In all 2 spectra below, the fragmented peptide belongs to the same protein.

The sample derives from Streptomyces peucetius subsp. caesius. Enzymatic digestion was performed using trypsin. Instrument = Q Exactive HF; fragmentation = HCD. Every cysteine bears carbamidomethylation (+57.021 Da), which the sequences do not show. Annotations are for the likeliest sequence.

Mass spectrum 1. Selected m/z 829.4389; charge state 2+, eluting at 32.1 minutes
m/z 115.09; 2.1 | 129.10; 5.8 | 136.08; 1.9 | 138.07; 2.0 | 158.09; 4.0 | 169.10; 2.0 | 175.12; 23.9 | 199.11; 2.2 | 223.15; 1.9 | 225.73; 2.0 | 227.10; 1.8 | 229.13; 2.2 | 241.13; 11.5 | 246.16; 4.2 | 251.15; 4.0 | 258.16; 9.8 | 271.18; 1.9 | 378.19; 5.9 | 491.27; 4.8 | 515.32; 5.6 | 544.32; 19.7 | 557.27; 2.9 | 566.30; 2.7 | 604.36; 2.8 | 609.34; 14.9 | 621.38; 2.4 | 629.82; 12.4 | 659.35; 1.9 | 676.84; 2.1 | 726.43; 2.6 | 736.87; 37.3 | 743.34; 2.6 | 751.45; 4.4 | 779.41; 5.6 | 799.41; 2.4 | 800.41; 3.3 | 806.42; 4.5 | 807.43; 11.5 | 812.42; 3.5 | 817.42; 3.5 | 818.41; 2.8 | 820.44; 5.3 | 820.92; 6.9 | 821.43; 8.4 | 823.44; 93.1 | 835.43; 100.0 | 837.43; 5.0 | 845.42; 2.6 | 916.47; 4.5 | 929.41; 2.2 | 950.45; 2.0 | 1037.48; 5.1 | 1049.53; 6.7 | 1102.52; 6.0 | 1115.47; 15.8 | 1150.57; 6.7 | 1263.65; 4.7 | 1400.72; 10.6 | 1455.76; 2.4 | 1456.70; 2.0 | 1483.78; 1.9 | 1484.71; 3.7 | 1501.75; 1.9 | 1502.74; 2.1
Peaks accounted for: 835.43 -> y(7); 823.44 -> b(7); 175.12 -> y(1); 609.34 -> y(5); 241.13 -> b(2)-NH3; 1400.72 -> y(12); 258.16 -> b(2); 821.43 -> precursor-NH3²⁺ 13C; 820.92 -> precursor-NH3²⁺; 1049.53 -> b(9); 1150.57 -> y(10); 378.19 -> b(3)-NH3; 820.44 -> precursor-H2O²⁺; 1037.48 -> y(9); 491.27 -> b(4)-NH3; 1263.65 -> y(11); 806.42 -> b(7)-NH3; 158.09 -> y(1)-NH3; 251.15 -> internal HL; 817.42 -> y(7)-H2O; 818.41 -> y(7)-NH3; 604.36 -> b(5)-NH3; 621.38 -> b(5); 199.11 -> internal PE-CO; 676.84 -> b(12)-H2O²⁺; 950.45 -> y(8); 136.08 -> Imm-Y; 223.15 -> internal HL-CO; 271.18 -> y(2)-NH3; 227.10 -> internal PE
Putative peptide: TRHLLSDPEYGTLR
How sure: 0.99
Lower-ranked matches: nothing close
Looks chimeric with: ADVDRGEAWDQAVAR/2 at m/z 829.90, with 246.16 -> y(2); 544.32 -> y(5); 659.35 -> y(6); 916.47 -> y(8); 1102.52 -> y(10); 1115.47 -> b(10)

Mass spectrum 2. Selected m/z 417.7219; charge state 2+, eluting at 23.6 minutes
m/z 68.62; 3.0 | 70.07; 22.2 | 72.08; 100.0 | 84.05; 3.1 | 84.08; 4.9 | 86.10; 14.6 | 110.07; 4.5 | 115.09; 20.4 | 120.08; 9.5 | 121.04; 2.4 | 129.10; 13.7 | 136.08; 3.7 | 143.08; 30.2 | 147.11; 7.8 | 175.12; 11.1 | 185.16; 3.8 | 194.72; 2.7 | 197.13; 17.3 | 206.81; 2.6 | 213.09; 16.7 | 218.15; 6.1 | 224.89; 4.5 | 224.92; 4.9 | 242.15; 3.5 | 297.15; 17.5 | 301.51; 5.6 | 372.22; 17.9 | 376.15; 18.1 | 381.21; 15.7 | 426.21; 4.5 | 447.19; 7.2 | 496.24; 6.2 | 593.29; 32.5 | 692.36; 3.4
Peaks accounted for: 72.08 -> Imm-V; 593.29 -> y(5); 143.08 -> b(2); 70.07 -> Imm-P; 115.09 -> a(2); 376.15 -> internal PDY; 297.15 -> y(5)²⁺; 197.13 -> internal VP; 213.09 -> internal PD; 381.21 -> y(3); 129.10 -> y(1)-H2O; 147.11 -> y(1); 447.19 -> internal PDYA; 496.24 -> y(4); 218.15 -> y(2); 84.08 -> Imm-K-NH3; 136.08 -> Imm-Y; 242.15 -> b(3); 692.36 -> y(6)
Putative peptide: AAVPDYAK
How sure: 0.99
Lower-ranked matches: nothing close

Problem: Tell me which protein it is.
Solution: Alkyl hydroperoxide reductase AhpD (ahpD, A0ABY6IEJ6).

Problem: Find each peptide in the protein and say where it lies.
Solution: AAVPDYAK (8-15), TRHLLSDPEYGTLR (87-100).

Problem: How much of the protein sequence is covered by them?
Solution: The covered part amounts to 22 of 177 residues (12%).